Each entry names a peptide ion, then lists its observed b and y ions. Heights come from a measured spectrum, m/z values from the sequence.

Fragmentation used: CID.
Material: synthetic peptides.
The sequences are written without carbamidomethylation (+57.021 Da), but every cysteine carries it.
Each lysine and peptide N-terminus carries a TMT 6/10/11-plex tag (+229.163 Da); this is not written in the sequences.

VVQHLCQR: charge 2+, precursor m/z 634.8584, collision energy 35
303.178	4 y2;
329.239	58 b1;
347.216	15 b4++;
357.179	12 y5++;
403.758	18 b5++;
421.208	7 y6++;
428.307	31 b2;
463.208	19 y3;
470.743	12 y7++;
483.773	24 b6++;
547.803	19 b7++;
556.366	71 b3;
576.292	27 y4;
693.424	48 b4;
713.351	36 y5;
806.509	35 b5;
841.410	42 y6;
940.478	100 y7;
966.539	13 b6;
1094.598	21 b7

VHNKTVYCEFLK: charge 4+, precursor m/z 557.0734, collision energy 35
233.652	1 b2++;
245.184	2 y2++;
313.204	1 b4+++;
318.718	3 y3++;
346.887	2 b5+++;
376.276	42 y1;
379.910	6 b6+++;
434.264	7 b7+++;
463.254	4 y5++;
469.303	2 b4++;
487.608	19 b8+++;
489.360	32 y2;
519.827	2 b5++;
530.622	74 b9+++;
544.786	3 y6++;
569.361	14 b6++;
580.340	100 b3;
617.339	55 b11+++;
636.428	14 y3;
650.893	7 b7++;
730.908	5 b8++;
765.471	6 y4;
795.429	20 b9++;
868.963	14 b10++;
925.501	2 y5;
1088.565	2 y6

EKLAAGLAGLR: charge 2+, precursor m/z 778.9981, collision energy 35
345.224	3 y3;
359.213	7 b1;
416.262	8 y4;
486.318	3 b5++;
514.829	18 b6++;
529.346	2 y5;
571.371	18 b7++;
586.367	13 y6;
599.895	69 y10++;
606.889	19 b8++;
635.400	59 b9++;
657.404	12 y7;
691.942	40 b10++;
716.471	19 b2;
728.441	100 y8;
829.555	15 b3;
841.525	19 y9;
900.592	15 b4;
971.629	8 b5;
1028.651	3 b6;
1141.734	19 b7;
1198.783	12 y10;
1212.772	5 b8;
1269.793	13 b9;
1382.877	24 b10

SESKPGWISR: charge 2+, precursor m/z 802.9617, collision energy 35
262.151	2 y2;
317.202	7 b1;
375.235	4 y3;
446.245	17 b2;
522.808	2 b6++;
533.277	3 b3;
536.827	5 y7++;
561.314	5 y4;
580.343	44 y8++;
615.848	34 b7++;
618.336	3 y5;
644.864	9 y9++;
672.390	33 b8++;
715.389	100 y6;
890.535	42 b4;
987.588	1 b5;
1044.609	6 b6;
1072.646	10 y7;
1159.678	29 y8;
1230.688	9 b7;
1288.721	8 y9;
1343.772	4 b8;
1430.804	20 b9

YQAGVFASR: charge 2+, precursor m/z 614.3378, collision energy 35
175.119	4 y1;
262.151	3 y2;
333.188	5 y3;
393.234	37 b1;
480.257	12 y4;
521.292	39 b2;
579.325	5 y5;
592.329	28 b3;
636.346	28 y6;
649.351	37 b4;
707.383	45 y7;
748.419	100 b5;
835.442	68 y8;
895.488	56 b6;
966.525	43 b7;
1053.557	32 b8